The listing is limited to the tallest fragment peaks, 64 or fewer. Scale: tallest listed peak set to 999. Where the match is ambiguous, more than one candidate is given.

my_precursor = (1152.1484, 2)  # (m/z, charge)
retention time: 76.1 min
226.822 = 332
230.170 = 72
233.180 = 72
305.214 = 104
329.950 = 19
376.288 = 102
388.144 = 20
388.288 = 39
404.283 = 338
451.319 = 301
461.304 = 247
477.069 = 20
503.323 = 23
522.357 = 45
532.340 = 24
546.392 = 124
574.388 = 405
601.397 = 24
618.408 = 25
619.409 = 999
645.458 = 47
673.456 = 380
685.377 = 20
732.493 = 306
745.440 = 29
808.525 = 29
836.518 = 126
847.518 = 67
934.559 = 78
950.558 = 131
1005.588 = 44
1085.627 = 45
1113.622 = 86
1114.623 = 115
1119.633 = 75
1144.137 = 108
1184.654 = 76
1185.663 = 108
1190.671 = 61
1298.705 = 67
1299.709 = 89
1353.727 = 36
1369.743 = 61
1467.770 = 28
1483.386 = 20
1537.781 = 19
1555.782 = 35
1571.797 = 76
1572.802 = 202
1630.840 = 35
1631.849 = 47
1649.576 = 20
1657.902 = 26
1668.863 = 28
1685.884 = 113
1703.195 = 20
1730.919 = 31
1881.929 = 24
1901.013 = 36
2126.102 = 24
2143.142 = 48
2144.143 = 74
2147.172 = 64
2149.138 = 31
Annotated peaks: [(305.214, "tag ion"), (376.288, "a1"), (388.144, "int NASD"), (404.283, "b1"), (451.319, "y1"), (461.304, "b2"), (522.357, "y2"), (546.392, "a3"), (574.388, "b3"), (601.397, "y3-H2O"), (619.409, "y3"), (645.458, "a4"), (673.456, "b4"), (732.493, "y4"), (808.525, "a5"), (836.518, "b5"), (847.518, "y5"), (934.559, "y6"), (950.558, "b6"), (1005.588, "y7"), (1085.627, "a7"), (1113.622, "b7"), (1114.623, "b7 isotope"), (1119.633, "y8"), (1184.654, "b8"), (1185.663, "b8 isotope"), (1190.671, "y9"), (1298.705, "b9"), (1299.709, "b9 isotope"), (1353.727, "y10"), (1369.743, "b10"), (1467.770, "y11"), (1571.797, "b12"), (1630.840, "y12"), (1631.849, "y12 isotope")]
Proposed sequence: [+304.2071]-VGIVYNYANASDLPAK[+304.2071] [99%]
Mass error: +0.2 ppm; Explained intensity: 75%; Measured neutral mass: 2302.282 Da

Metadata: Peptides were produced with trypsin as the protease. Instrument used: Orbitrap Fusion Lumos.